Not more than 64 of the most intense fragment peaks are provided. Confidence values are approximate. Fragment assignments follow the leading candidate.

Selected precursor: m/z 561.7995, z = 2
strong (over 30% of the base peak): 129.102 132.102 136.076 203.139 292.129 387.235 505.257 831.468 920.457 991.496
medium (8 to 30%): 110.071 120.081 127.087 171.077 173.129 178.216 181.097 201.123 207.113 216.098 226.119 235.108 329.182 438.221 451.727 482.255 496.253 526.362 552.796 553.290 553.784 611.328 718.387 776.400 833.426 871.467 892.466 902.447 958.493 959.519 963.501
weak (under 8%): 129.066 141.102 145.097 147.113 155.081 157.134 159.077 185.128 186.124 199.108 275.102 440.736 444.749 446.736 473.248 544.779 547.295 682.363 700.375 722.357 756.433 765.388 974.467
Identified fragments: 132.10 -> y(1) +L; 203.14 -> y(2) +A; 718.39 -> y(7); 831.47 -> y(8) +I; 959.52 -> y(9) +Q; 292.13 -> b(2) +YQ; 776.40 -> b(6); 833.43 -> b(7) +G; 920.46 -> b(8) +S; 991.50 -> b(9) +A; 496.25 -> b(9)^2; 185.13 -> y(2)-H2O; 329.18 -> y(4)-H2O; 700.38 -> y(7)-H2O; 275.10 -> b(2)-NH3; 902.45 -> b(8)-H2O; 451.73 -> b(8)-H2O^2; 974.47 -> b(9)-NH3; 892.47 -> a(8); 963.50 -> a(9); 552.80 -> prec-H2O^2; 553.29 -> prec-NH3^2; 159.08 -> SA internal; 216.10 -> TN internal; 136.08 -> imm(Y)
Best match: YQIRTNGSAL (confidence 99%)
Chemical formula: C48H79N15O16
Error: +1.4 ppm
Cleavages seen: 7 of 9
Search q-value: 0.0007
Protein match: Protein flightless-1 homolog (FLII, Q13045)
Measured neutral mass: 1121.584 Da
Residues whose order the peaks leave open: R4-N6

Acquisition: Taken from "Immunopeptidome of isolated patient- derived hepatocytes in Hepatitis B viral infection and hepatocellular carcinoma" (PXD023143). Origin (species): Homo sapiens. Sample details: extract: HLA-I bound peptides (immunoprecipitation). No digest: the peptides were measured without adding a protease. The fragmentation method was HCD, and the measurements were made on Orbitrap Fusion Lumos.